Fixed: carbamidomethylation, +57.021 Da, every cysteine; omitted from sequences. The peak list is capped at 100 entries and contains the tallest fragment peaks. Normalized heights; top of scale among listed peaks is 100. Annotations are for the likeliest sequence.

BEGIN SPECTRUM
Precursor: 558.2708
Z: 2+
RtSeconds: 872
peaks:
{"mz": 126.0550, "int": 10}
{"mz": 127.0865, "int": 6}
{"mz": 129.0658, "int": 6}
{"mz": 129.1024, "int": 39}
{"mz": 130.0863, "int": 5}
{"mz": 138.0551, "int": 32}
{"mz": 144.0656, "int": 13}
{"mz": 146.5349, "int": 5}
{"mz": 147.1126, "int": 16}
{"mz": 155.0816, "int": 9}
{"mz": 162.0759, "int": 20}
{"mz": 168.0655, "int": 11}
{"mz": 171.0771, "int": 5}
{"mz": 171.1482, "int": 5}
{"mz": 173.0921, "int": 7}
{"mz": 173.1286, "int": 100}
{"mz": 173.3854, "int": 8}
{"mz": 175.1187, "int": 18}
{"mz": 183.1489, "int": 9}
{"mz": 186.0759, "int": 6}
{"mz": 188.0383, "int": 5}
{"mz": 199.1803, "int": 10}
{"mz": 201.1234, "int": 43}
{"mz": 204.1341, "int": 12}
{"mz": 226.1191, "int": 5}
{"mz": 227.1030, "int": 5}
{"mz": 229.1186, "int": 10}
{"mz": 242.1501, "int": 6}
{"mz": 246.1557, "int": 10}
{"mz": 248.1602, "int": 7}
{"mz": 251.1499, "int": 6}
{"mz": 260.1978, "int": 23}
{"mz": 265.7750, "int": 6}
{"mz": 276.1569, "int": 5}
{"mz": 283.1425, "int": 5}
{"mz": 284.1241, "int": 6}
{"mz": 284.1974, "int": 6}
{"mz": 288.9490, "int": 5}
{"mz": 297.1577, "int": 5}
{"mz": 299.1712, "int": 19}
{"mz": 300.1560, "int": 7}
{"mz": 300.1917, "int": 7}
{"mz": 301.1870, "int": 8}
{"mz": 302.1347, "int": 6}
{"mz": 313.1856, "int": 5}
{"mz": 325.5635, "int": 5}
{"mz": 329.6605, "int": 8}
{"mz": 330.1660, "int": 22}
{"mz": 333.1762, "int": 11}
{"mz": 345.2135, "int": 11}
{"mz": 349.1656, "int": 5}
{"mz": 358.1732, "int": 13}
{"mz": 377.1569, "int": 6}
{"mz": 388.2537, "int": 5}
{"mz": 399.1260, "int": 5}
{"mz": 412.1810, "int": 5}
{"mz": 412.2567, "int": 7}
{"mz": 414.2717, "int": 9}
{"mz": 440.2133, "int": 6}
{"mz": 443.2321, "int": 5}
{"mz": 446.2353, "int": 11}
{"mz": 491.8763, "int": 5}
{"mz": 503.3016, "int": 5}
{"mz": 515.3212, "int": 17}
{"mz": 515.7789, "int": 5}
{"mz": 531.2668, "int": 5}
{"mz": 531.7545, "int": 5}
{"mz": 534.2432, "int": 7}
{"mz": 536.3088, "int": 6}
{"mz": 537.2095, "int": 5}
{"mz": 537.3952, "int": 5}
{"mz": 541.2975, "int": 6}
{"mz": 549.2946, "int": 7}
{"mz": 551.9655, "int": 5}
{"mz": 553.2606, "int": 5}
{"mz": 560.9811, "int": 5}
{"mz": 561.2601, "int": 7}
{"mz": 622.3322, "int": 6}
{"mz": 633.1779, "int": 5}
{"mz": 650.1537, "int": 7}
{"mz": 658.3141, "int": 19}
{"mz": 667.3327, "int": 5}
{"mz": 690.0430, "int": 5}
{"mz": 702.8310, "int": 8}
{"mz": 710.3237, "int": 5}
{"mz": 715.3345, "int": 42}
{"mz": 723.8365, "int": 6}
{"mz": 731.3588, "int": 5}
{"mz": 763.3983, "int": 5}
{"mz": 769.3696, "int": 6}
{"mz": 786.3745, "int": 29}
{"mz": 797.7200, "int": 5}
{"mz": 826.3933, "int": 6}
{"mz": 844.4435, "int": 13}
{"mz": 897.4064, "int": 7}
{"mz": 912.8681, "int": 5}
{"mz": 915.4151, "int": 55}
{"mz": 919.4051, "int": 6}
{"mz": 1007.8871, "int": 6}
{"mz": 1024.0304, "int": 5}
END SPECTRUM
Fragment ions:
173.1286: a2
915.4151: y9
201.1234: b2
715.3345: y7
786.3745: y8
330.1660: b3
658.3141: y6
175.1187: y1
358.1732: y7(2+)
446.2353: y4
246.1557: y2
329.6605: y6(2+)
300.1560: int. VEA
561.2601: y5
897.4064: y9-18
284.1241: int. PDA
440.2133: b5-18
226.1191: int. AGP
349.1656: y7-18(2+)
ID: TVEAGPDAEAR
How sure: 99%
PTMs: none
Molecular formula: C45H74N14O19
Error: +1.4 ppm
Bond coverage: 8 of 10
Neutral mass: 1114.527 Da
Order not shown by the fragments: T1-V2, A8-E9

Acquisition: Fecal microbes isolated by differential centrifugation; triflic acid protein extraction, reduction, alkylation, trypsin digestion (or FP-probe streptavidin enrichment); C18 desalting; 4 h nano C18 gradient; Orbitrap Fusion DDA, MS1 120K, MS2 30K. Experimental condition: organism: human gut microbiota; material: fecal microbes (stool). Digestion protease: trypsin. Data were collected with HCD fragmentation on Orbitrap Fusion.